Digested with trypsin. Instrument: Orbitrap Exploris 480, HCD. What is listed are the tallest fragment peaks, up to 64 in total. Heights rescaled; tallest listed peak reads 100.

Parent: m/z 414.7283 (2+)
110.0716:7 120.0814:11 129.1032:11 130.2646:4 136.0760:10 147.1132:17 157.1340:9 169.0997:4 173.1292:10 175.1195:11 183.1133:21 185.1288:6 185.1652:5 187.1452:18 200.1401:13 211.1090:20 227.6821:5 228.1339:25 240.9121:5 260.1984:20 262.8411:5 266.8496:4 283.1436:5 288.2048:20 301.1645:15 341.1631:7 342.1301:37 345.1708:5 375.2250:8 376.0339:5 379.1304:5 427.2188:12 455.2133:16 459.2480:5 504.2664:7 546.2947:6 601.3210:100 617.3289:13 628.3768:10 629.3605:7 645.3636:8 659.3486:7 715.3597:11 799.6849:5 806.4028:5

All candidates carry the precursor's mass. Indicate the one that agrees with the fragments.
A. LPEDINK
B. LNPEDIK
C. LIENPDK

B, that is, LNPEDIK. Matched ions (b and y): 3 for A, 8 for B and 2 for C.

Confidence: 99%
Explained peaks: 601.3210 (y5) | 342.1301 (internal PED) | 228.1339 (b2) | 260.1984 (y2) | 211.1090 (b2-NH3) | 147.1132 (y1) | 455.2133 (internal PEDI) | 301.1645 (y5²⁺) | 200.1401 (a2) | 715.3597 (y6) | 129.1032 (y1-H2O) | 375.2250 (y3) | 504.2664 (y4)